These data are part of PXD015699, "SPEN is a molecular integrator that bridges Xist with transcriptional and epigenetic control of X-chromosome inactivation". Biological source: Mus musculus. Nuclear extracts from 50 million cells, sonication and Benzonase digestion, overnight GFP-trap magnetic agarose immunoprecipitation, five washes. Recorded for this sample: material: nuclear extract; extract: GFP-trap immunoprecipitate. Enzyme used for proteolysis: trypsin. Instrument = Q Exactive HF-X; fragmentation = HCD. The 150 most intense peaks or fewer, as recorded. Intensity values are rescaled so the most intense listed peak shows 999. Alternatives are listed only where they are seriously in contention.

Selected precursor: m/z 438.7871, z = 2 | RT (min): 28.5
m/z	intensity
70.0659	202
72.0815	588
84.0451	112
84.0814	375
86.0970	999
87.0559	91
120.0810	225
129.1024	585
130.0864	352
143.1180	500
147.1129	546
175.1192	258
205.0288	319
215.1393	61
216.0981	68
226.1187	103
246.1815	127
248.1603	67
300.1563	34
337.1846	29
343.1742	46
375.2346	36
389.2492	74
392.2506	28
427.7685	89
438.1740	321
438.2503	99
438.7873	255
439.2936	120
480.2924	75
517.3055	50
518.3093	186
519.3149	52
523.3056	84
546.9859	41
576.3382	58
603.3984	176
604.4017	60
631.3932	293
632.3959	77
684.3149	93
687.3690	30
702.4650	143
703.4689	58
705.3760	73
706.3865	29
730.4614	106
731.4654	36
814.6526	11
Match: KFIKNVK
Certainty: 0.45
Alternatives: VVRYLVK 0.15; KFLVNKK 0.05
Measured neutral mass: 875.560 Da
Peak identities for the first candidate:
147.1129	y1 +K
246.1815	y2 +V
631.3932	b5
730.4614	b6 +V
129.1024	y1-H2O
130.0864	y1-NH3
603.3984	a5
702.4650	a6
438.7873	p++
72.0815	immonium V
84.0814	immonium K-NH3
86.0970	immonium L/I
87.0559	immonium N
120.0810	immonium F
604.4017	a5 iso1
632.3959	b5 iso1
703.4689	a6 iso1
731.4654	b6 iso1